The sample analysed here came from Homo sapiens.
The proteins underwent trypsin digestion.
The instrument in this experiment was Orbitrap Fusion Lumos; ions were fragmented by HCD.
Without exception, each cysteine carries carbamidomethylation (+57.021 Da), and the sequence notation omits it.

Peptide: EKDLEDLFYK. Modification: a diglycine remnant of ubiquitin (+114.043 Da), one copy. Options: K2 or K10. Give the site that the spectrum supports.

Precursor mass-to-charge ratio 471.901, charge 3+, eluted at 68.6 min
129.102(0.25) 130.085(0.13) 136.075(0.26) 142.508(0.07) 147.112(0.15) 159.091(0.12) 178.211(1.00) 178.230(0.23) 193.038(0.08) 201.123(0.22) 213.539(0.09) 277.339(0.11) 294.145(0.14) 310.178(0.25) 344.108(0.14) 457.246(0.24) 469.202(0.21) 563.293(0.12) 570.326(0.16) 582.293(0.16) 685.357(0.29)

y2 at 310.178, y3 at 457.246 and y5 at 685.357 can be explained by K2 but not by K10. The position is K2, as in EK(gg)DLEDLFYK.

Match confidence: 99%
Ions assigned: y1-18 at 129.102 | y1-17 at 130.085 | imm. Y at 136.075 | y1 at 147.112 | y2 at 310.178 | y3 at 457.246 | b3-18 at 469.202 | y4 at 570.326 | b4-18 at 582.293 | y5 at 685.357